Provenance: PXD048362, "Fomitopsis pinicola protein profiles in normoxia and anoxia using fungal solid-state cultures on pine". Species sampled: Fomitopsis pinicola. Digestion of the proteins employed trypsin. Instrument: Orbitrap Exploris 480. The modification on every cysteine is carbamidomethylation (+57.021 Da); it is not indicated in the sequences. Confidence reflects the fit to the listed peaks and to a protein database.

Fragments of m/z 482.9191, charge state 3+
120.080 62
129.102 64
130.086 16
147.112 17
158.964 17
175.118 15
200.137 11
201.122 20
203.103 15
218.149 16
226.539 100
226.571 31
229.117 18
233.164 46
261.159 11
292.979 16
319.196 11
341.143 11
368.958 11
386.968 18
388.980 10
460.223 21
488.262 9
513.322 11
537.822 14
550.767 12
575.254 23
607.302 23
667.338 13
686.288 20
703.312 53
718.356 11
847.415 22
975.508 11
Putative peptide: LDATAKEAAEGATAK 0.99
Mods: none; Molecular formula: C60H103N17O24; Monoisotopic mass: 1445.7362 Da; Matched intensity: 29%; Bonds covered: 7 of 14; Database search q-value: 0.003
Fragment annotation:
129.102 → y1-H2O+
130.086 → y1-NH3+
147.112 → y1+
200.137 → y2-H2O+
201.122 → a2+
218.149 → y2+
229.117 → b2+
319.196 → y3+
488.262 → y10++
667.338 → y14++
847.415 → y9+
975.508 → y10+